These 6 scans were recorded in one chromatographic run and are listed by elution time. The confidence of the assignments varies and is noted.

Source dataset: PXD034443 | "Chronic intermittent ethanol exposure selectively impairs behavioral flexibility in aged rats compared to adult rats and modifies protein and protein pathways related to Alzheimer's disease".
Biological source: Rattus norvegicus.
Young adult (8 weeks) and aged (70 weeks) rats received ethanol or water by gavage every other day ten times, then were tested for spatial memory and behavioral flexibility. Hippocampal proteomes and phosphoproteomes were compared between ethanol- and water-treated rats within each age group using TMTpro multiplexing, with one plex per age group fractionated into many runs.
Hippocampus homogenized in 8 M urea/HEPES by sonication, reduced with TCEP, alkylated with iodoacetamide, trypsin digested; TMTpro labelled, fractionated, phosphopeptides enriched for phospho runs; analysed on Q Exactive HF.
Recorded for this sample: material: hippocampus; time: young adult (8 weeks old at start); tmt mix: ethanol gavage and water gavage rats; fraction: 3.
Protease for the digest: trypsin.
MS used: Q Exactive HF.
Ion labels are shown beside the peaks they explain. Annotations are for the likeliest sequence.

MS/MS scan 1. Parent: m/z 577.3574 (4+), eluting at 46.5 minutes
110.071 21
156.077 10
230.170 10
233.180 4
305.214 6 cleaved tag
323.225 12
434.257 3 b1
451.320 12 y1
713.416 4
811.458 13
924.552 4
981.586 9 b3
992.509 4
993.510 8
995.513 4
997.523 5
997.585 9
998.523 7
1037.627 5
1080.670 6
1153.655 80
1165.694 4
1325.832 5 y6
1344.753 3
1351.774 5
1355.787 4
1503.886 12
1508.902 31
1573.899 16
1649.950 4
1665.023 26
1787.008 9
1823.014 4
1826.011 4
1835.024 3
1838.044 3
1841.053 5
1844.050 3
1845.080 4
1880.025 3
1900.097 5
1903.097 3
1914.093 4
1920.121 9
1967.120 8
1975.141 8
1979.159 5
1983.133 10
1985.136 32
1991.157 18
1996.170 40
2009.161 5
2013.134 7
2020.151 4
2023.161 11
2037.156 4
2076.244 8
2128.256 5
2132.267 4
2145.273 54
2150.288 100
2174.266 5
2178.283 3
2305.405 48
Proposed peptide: [+304.2071]-EK[+304.2071]N[+0.9840]LEEAK[+304.2071]K[+304.2071]
Probability correct: 25%
Next best: something else, 75%

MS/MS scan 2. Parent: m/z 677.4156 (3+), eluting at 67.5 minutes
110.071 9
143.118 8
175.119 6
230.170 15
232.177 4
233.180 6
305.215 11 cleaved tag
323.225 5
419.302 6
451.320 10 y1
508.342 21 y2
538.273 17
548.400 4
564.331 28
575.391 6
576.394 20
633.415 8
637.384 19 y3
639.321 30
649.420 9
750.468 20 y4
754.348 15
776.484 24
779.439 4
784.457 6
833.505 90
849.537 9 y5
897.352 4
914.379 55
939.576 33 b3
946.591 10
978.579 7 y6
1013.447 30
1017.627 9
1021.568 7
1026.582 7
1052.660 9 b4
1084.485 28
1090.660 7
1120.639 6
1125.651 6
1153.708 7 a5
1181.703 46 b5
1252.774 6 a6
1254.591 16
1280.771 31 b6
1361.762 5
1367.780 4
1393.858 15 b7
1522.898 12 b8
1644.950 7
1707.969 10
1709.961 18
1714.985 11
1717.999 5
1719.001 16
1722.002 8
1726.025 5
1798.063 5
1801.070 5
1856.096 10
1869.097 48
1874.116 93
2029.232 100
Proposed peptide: [+304.2071]-SK[+304.2071]DIEVLEGK[+304.2071]
Probability correct: 99%
Next best: n/a
Modified residues: a TMTpro tag on the N-terminus, a TMTpro tag on K2 and a TMTpro tag on K10
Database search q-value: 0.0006

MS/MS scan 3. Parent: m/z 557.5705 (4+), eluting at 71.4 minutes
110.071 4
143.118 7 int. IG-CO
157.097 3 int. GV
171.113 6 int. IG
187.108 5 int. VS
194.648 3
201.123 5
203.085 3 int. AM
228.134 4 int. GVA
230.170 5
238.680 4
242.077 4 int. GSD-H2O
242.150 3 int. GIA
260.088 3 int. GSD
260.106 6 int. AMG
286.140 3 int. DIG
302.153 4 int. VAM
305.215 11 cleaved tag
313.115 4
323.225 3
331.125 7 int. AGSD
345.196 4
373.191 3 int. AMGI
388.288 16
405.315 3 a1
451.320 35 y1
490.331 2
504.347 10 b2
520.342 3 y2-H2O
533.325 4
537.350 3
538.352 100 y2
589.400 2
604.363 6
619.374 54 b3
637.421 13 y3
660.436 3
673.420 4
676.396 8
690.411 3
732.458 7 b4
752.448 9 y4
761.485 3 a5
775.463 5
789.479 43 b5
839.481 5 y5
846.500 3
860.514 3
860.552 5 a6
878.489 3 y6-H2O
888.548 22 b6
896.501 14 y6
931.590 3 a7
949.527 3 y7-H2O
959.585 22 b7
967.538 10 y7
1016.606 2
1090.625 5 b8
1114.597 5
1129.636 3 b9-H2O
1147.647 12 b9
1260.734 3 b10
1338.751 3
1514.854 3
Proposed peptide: K[+304.2071]ADIGVAMGIAGSDVSK[+304.2071]
Probability correct: 98%
Next best: n/a
Modified residues: a TMTpro tag on K1 and a TMTpro tag on K17
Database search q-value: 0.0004

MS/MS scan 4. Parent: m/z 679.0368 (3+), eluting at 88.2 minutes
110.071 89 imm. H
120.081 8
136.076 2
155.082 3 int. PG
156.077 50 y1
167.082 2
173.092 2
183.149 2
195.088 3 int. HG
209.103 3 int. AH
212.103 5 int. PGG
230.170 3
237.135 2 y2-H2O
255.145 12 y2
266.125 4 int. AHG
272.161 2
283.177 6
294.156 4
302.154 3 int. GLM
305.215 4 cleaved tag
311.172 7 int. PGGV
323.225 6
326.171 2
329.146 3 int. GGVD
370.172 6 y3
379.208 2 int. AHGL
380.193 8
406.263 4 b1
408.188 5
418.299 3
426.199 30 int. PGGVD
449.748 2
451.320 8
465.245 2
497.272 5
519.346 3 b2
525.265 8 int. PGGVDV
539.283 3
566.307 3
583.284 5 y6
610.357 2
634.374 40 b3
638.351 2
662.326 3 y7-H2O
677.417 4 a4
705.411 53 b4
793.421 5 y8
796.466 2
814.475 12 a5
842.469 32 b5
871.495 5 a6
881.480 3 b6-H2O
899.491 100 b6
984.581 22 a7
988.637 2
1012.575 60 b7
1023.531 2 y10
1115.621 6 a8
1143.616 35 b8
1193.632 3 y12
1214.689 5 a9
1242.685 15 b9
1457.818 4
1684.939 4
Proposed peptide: [+304.2071]-TIDAHGLMVLPGGVDVH
Probability correct: 99%
Next best: n/a
Modified residues: a TMTpro tag on the N-terminus
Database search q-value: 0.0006

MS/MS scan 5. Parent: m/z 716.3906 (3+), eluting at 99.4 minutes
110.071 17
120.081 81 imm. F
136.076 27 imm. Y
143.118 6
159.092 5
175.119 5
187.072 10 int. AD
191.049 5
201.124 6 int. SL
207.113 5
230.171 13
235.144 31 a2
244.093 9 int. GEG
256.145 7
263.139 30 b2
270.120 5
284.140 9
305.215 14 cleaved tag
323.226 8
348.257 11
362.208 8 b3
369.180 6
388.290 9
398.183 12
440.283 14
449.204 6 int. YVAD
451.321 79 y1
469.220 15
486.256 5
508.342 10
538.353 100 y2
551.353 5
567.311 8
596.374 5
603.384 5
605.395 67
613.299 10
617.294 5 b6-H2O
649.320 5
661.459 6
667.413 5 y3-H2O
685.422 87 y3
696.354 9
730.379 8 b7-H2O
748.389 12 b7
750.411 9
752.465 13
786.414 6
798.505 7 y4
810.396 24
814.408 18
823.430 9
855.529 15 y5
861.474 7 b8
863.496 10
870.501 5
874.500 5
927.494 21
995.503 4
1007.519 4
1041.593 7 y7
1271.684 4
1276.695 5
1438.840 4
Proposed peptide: VYVADSLISSAGEGLFSK[+304.2071]
Probability correct: 99%
Next best: n/a
Modified residues: a TMTpro tag on K18
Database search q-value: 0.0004

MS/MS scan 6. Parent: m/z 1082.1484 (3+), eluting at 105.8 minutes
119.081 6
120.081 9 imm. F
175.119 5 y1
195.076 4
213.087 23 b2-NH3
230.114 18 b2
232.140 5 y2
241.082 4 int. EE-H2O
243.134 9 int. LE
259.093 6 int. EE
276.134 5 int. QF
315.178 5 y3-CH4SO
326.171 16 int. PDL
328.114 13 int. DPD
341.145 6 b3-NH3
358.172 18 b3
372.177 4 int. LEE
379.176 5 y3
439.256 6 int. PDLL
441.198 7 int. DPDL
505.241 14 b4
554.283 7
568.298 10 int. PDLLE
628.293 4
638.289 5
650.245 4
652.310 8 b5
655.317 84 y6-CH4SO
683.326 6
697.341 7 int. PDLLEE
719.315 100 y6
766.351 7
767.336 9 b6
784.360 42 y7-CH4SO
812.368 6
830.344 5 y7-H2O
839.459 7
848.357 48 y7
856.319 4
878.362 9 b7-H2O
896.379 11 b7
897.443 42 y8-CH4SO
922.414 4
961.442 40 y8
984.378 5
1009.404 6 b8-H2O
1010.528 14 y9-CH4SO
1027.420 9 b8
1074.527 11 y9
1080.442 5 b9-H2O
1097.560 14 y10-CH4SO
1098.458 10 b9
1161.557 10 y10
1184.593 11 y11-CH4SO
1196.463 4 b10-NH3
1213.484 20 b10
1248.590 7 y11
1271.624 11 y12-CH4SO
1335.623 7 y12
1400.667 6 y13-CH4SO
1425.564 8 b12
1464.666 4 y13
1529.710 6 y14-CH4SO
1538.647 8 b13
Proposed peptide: TQQFFDEMADPDLLEESSSLLEPNEM[+15.9949]GR
Probability correct: 98%
Next best: n/a
Modified residues: oxidation on M26
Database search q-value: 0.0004